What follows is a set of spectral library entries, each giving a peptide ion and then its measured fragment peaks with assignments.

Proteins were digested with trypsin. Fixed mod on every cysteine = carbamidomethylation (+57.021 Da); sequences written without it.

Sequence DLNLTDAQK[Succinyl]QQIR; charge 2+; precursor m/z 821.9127
200.137 4
201.123 10 a2
228.129 4
229.120 12 b2
286.135 7
288.199 4 y2
343.158 54 b3
369.208 3
371.228 5
375.226 3
399.192 4
411.206 3
416.254 22 y3
426.191 4
428.240 11
441.236 3
444.199 7
456.239 24 b4
467.231 3
474.263 3
486.262 5 y7²⁺
512.263 5
515.237 3
522.267 6
527.275 5
529.290 5
539.274 4 b5-H2O
540.251 12 b5-NH3
544.313 42 y4
557.276 16
594.298 11 y9²⁺
601.343 4
609.291 3
613.256 3
617.305 12
626.282 7
632.291 24
637.282 8
641.828 14 y10-H2O²⁺
644.277 4
646.312 7
650.843 11 y10²⁺
654.308 10 b6-H2O
672.334 6
680.312 4
681.320 4
690.335 8
697.863 12
699.358 13 y11-NH3²⁺
704.332 3
707.856 15 y11²⁺
715.371 4
725.338 5 b7-H2O
726.333 7 b7-NH3
743.352 8 b7
747.350 5
752.353 4
755.387 7 y5-NH3
757.354 3
760.378 15
763.391 6
768.377 3
769.385 12
771.891 5
772.422 43 y5
775.364 12
795.376 7
799.418 3
802.396 3
803.897 7
804.394 18
812.906 32 precursor-H2O²⁺
817.410 9
819.424 40
853.380 5 b8-H2O
871.425 5
883.460 5 y6-NH3
896.924 10
900.482 46 y6
938.412 9
940.438 19
954.487 4 y7-NH3
971.517 48 y7
981.454 4
986.537 3
990.964 19
1025.467 6
1034.479 45
1068.516 8 y8-H2O
1081.511 4 b9-H2O
1086.545 87 y8
1090.515 7
1099.518 4 b9
1148.533 5
1169.567 12 y9-H2O
1177.047 15
1187.589 100 y9
1263.575 13
1300.679 20 y10
1414.709 8 y11
How sure: high, 90%

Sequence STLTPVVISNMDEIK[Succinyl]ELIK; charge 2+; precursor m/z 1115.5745
403.213 13 b4
502.320 6 y4
599.332 7 b6
680.392 5 b7-H2O
698.400 15 b7
730.430 5 y5
793.480 7 b8-H2O
795.339 4
811.488 16 b8
867.399 4
869.402 5
871.392 7
898.492 7
914.482 100 y15²⁺
927.416 4
929.439 8 b16²⁺
933.462 12
945.420 4
947.441 8
965.001 28 y16²⁺
981.495 3
985.492 6
986.479 5
998.005 5
1003.456 4
1005.477 14
1006.493 8
1014.504 10
1021.509 5
1022.017 15
1028.791 6
1032.474 4
1036.473 5
1042.529 7 b18²⁺
1046.472 4
1065.045 12
1079.516 4
1081.531 17
1087.571 6 y8
1093.506 7
1097.548 8
1103.539 4
1106.563 43 precursor-H2O²⁺
1111.020 12
1113.051 52
1118.540 11
1118.550 12
1119.513 30
1121.535 55
1332.668 6 y10
1419.693 18 y11
1532.775 13 y12
1631.833 5 y13
1827.957 11 y15
How sure: high, 85%